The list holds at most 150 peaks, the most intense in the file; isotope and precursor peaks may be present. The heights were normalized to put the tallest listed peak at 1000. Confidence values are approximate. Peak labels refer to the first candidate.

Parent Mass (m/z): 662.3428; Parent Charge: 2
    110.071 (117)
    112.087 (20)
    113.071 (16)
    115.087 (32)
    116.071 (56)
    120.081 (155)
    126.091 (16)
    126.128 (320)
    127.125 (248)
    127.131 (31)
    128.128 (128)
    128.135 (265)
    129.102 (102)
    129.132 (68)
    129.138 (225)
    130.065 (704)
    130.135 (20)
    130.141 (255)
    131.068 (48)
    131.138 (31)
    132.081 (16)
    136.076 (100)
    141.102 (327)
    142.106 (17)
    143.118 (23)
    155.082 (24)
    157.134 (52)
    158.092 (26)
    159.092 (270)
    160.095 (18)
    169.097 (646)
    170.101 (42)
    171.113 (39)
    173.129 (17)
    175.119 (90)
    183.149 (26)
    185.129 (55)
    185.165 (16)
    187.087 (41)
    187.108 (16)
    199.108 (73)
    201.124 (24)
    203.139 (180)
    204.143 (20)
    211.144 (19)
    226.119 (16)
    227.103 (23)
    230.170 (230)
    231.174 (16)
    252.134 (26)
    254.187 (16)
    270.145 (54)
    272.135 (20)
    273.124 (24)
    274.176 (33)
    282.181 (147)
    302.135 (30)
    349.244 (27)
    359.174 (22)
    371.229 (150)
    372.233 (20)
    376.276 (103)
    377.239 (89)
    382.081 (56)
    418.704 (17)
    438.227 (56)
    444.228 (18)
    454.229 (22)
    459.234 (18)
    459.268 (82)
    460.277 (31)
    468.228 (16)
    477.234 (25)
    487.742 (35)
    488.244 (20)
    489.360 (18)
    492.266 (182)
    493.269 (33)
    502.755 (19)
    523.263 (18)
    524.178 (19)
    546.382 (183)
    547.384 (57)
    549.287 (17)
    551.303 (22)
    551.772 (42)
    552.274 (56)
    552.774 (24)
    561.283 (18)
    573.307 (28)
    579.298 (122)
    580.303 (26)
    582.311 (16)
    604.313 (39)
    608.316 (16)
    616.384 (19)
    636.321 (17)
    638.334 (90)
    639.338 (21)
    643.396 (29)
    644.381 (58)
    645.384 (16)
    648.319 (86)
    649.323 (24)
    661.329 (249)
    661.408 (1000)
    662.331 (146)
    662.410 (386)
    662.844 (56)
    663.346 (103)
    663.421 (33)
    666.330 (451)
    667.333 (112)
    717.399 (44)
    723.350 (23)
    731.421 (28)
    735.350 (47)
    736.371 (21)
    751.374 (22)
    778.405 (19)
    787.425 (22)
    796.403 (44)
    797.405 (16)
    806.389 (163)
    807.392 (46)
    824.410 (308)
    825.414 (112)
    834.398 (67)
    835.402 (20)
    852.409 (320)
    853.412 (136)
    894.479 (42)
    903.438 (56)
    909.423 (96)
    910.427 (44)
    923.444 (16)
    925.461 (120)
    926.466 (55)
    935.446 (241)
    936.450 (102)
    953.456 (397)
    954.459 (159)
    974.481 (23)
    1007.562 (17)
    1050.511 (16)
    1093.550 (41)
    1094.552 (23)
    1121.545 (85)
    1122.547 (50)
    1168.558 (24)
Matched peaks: 203.139 [y2 +LA], 274.176 [y3 +A], 371.229 [y4 +P], 377.239 [b1 +[TMT6plex]-F], 492.266 [b2 +D], 579.298 [b3 +S], 666.330 [b4 +S], 852.409 [b5 +W], 953.456 [b6 +T], 1050.511 [b7 +P], 1121.545 [b8 +A], 185.129 [y2-H2O], 561.283 [b3-H2O], 648.319 [b4-H2O], 834.398 [b5-H2O], 935.446 [b6-H2O], 349.244 [a1], 551.303 [a3], 638.334 [a4], 824.410 [a5], 925.461 [a6], 1093.550 [a8], 252.134 [internal TPA-H2O], 270.145 [internal TPA], 282.181 [internal PAL], 120.081 [imm. F], 159.092 [imm. W], 230.170 [cleaved tag], 126.128 [reporter], 127.125 [reporter], 127.131 [reporter], 128.128 [reporter], 128.135 [reporter], 129.132 [reporter], 129.138 [reporter], 130.135 [reporter], 130.141 [reporter], 131.138 [reporter], 160.095 [imm. W isotope], 204.143 [y2 isotope], 231.174 [cleaved tag isotope], 372.233 [y4 isotope], 493.269 [b2 isotope], 580.303 [b3 isotope], 639.338 [a4 isotope], 649.323 [b4-H2O isotope], 667.333 [b4 isotope], 825.414 [a5 isotope], 835.402 [b5-H2O isotope], 853.412 [b5 isotope], 926.466 [a6 isotope], 936.450 [b6-H2O isotope], 954.459 [b6 isotope], 1094.552 [a8 isotope], 1122.547 [b8 isotope]
Putative peptide: [TMT6plex]-FDSSWTPALA
Confidence: 0.99
Alternative assignments: none close
PTMs: a TMT 6/10/11-plex tag on the N-terminus
Chemical formula: C59[13C]4H91N12[15N]O18
Cleavages seen: 8 of 9
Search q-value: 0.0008
Source protein: Uncharacterized protein (Synpcc7942_1127, Q31P62)
Protein positions: 23-32
Species: Synechococcus elongatus
Precursor neutral mass: 1322.671 Da
Peptide ends: one end was not made by the enzyme

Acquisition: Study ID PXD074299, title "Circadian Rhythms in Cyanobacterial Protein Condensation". Sampled organism(s): Synechococcus elongatus PCC 7942 = FACHB-805. Digestion: trypsin. Instrument used: Orbitrap Fusion Lumos. Fragmentation used: HCD.